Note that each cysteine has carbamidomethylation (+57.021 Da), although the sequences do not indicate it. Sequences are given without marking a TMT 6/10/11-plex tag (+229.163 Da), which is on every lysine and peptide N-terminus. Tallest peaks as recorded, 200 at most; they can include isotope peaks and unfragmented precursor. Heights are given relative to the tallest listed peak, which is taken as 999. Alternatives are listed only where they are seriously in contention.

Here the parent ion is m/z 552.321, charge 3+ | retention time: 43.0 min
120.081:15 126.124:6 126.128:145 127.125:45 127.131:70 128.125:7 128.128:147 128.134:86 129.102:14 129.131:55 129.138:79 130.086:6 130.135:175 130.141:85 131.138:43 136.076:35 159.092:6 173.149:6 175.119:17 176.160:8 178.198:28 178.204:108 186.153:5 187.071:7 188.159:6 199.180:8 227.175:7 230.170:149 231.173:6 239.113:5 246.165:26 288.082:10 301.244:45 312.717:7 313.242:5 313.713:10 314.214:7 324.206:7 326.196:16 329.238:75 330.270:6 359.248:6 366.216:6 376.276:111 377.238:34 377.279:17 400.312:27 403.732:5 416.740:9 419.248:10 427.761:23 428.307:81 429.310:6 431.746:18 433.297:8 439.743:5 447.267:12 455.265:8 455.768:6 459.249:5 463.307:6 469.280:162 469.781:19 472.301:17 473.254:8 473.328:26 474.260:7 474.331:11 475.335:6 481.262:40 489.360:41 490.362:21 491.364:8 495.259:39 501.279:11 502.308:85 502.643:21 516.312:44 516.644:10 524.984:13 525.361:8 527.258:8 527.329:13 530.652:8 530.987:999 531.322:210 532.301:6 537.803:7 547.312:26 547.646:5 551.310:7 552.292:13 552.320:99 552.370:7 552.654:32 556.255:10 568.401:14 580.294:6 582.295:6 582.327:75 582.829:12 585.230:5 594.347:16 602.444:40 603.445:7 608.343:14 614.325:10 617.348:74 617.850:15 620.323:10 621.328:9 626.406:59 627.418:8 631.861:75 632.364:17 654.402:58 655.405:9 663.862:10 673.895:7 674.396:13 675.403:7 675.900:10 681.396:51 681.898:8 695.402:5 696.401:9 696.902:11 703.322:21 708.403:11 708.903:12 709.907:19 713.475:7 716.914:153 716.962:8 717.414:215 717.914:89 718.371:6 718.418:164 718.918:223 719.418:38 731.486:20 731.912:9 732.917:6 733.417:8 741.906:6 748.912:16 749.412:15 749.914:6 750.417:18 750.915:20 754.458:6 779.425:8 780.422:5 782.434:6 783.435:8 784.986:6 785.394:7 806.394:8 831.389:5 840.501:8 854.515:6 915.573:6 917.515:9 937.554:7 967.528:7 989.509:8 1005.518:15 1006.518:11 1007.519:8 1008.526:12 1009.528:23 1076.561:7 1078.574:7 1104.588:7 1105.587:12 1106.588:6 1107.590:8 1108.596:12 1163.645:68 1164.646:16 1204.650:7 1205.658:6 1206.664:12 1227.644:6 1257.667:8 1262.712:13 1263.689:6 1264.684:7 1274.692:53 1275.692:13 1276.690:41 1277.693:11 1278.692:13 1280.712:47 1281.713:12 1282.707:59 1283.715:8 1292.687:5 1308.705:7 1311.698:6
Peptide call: VVPEM(+15.99)TEILK with a sodium ion in place of a proton (+21.982 Da) (unlocalised) 40%
Precursor neutral mass: 1653.941 Da
Ion assignments:
- 376.276: y1
- 489.360: y2
- 602.444: y3
- 377.238: y4 2+
- 854.515: y5
- 427.761: y5 2+
- 501.279: y6 2+
- 1227.644: y8
- 614.325: y8 2+
- 663.862: y9 2+
- 329.238: b1
- 428.307: b2
- 525.361: b3
- 654.402: b4
- 359.248: y1-NH3
- 419.248: y5-NH3 2+
- 937.554: y6-CH4SO
- 469.280: y6-CH4SO 2+
- 1163.645: y8-CH4SO
- 582.327: y8-CH4SO 2+
- 1262.712: y9-CH4SO
- 1308.705: y9-H2O
- 631.861: y9-CH4SO 2+
- 989.509: b7-CH4SO
- 301.244: a1
- 400.312: a2
- 626.406: a4
- 530.987: precursor-CH4SO 3+
- 552.320: precursor 3+
- 230.170: whole tag
- 126.124: reporter
- 126.128: reporter
- 127.125: reporter
- 127.131: reporter
- 128.125: reporter
- 128.128: reporter
- 128.134: reporter
- 129.131: reporter
- 129.138: reporter
- 130.135: reporter
- 130.141: reporter
- 131.138: reporter
- 231.173: whole tag 13C
- 377.279: y1 13C
- 429.310: b2 13C
- 469.781: y6-CH4SO 2+ 13C
- 490.362: y2 13C
- 491.364: y2 13C2
- 531.322: precursor-CH4SO 3+ 13C
- 552.654: precursor 3+ 13C
- 582.829: y8-CH4SO 2+ 13C
- 603.445: y3 13C
- 632.364: y9-CH4SO 2+ 13C
- 655.405: b4 13C
- 1164.646: y8-CH4SO 13C

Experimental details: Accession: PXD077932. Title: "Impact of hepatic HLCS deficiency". Species: Mus musculus. Conditions of this sample: run type: fraction series; material: liver; genotype: Hlcs floxed; time: 24 h fasted; tmt mix: eGFP-injected control and iCre-injected Hlcs liver knockout; fraction: 2. Cleavage enzyme: trypsin. Spectra from Orbitrap Fusion Lumos, fragmentation method HCD.